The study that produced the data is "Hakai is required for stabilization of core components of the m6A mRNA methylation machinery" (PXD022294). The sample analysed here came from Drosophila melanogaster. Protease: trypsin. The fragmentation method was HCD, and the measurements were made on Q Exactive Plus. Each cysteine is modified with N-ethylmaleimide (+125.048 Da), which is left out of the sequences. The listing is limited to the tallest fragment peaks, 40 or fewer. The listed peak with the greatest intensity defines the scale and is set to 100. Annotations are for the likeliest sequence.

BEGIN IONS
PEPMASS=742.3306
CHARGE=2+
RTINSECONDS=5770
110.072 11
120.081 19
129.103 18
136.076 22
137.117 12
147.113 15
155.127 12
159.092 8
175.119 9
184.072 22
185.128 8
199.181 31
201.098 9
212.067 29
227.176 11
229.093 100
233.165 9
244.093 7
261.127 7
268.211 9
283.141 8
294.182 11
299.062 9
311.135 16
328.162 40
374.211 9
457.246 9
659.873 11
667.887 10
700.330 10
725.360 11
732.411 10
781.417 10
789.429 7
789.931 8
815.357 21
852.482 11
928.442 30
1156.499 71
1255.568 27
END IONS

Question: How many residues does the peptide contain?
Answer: 11 residues.

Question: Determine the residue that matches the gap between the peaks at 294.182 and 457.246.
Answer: The gap is 163.064, which matches tyrosine (Y), residue mass 163.063.

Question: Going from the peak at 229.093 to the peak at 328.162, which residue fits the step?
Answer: Between the peaks lies a gap of 99.069, matching valine (V), for which the residue mass is 99.068.

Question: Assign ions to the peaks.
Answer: imm F (120.081), y1-H2O (129.103), imm Y (136.076), y1 (147.113), a2 (201.098), b2-NH3 (212.067), b2 (229.093), int(NE) (244.093), y2 (294.182), b3-NH3 (311.135), b3 (328.162), y3 (457.246), y5 (700.330), y6 (815.357), y7 (928.442), y8 (1156.499), y9 (1255.568)

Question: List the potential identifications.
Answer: NNVCLDNEYFK
Assignment confidence: 99%

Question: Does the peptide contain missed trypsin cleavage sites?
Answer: None.